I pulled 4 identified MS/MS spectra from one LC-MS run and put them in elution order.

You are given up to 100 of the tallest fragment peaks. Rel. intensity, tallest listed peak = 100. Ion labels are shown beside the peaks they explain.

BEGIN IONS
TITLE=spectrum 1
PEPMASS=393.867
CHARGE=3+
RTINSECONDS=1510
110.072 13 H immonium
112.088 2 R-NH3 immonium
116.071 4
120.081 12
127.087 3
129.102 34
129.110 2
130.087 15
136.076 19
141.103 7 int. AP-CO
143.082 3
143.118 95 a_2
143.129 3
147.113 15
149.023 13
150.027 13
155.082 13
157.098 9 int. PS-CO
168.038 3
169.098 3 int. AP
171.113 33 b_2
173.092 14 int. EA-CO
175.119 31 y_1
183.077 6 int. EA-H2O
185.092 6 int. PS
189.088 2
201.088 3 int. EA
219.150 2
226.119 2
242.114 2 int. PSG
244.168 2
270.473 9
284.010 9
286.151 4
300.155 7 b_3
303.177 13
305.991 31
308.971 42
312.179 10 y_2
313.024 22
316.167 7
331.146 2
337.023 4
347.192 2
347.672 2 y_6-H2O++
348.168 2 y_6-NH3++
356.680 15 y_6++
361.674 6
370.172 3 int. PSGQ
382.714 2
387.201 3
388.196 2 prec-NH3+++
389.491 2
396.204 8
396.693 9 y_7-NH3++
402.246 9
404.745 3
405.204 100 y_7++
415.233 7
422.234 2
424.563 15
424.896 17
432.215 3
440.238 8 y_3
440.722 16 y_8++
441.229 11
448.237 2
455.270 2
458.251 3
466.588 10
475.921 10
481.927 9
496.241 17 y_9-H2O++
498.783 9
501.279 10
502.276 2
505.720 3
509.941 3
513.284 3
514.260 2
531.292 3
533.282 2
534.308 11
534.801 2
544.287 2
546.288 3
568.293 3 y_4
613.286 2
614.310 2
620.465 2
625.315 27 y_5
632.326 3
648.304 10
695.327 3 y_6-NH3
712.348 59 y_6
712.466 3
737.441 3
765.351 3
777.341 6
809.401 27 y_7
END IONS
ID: GLEAPSGQQHR
Chance of being right: 0.99

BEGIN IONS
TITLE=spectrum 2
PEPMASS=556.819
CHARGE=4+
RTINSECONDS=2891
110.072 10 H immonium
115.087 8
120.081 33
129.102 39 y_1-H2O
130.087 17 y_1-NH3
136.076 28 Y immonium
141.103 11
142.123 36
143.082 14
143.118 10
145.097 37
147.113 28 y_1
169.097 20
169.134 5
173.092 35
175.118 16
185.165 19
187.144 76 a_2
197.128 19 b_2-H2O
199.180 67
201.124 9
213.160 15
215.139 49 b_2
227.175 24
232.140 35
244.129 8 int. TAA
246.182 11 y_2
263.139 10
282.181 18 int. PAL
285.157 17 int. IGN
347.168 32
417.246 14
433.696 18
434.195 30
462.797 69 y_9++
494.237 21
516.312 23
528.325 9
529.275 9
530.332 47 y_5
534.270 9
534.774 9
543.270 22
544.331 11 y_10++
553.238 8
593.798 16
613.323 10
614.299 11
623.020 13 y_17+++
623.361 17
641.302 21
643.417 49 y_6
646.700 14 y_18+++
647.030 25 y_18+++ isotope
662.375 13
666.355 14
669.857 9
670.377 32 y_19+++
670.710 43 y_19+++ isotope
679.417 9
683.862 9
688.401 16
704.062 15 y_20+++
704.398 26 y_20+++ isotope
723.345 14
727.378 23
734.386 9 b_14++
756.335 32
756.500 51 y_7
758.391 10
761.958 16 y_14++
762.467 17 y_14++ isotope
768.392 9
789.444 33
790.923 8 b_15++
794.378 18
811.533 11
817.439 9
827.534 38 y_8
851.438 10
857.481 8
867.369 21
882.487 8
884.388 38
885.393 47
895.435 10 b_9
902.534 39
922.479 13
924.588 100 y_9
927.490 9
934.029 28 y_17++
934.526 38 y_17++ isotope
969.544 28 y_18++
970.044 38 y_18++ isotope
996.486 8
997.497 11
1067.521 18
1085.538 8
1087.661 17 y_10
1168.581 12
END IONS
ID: ITAASQEHGLKYPALIGNLVK isolated at M+1
Chance of being right: 0.90

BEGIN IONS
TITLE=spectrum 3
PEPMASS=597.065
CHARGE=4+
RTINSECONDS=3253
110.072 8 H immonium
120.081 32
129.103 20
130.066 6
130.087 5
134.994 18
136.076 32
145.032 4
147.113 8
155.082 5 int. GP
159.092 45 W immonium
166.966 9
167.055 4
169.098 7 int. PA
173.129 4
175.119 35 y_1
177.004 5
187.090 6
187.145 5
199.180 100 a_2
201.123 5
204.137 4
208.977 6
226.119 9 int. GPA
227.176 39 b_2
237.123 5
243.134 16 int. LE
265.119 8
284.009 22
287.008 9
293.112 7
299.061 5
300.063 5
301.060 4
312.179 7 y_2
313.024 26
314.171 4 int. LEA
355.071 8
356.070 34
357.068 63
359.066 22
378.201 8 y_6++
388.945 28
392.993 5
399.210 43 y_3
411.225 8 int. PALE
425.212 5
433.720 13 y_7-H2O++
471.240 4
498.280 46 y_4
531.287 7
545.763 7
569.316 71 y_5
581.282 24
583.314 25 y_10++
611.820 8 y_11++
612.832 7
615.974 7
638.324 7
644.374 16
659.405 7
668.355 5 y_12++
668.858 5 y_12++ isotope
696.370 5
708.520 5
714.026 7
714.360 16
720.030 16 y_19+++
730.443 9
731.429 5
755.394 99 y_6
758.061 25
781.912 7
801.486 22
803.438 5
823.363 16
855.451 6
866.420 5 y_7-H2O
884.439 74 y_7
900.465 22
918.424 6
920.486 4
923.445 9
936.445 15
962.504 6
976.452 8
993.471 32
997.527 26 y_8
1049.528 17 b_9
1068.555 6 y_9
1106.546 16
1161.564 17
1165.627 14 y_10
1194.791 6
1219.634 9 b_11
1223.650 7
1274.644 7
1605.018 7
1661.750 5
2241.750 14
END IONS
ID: ILEALHEQDLGPALEWAVSHR isolated at M+1
Chance of being right: 0.90

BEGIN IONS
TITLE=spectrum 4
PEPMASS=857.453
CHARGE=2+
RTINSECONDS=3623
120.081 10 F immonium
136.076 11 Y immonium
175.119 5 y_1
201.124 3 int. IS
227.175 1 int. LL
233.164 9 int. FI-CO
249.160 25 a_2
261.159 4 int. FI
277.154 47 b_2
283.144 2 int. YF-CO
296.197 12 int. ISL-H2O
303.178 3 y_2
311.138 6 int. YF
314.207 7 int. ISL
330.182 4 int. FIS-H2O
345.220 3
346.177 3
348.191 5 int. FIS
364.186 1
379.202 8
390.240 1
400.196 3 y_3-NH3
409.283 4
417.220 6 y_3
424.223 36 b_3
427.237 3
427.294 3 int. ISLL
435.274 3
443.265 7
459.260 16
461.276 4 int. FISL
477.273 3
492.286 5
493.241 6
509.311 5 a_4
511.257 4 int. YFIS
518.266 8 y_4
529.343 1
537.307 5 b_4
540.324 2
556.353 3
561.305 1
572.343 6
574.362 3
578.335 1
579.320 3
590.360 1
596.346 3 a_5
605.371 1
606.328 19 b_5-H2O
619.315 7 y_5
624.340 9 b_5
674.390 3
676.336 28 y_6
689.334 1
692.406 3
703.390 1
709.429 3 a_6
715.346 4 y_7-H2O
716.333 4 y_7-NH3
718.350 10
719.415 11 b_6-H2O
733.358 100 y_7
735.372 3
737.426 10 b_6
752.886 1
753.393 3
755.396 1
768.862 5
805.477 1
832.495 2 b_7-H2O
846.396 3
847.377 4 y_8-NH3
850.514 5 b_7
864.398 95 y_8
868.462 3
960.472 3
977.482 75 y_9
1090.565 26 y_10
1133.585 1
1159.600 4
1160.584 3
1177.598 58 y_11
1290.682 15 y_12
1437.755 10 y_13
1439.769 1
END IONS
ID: LYFISLLMGGTTNQR
Chance of being right: 0.99

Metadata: Source species: Homo sapiens. Digested with trypsin. Fragmentation was carried out by HCD.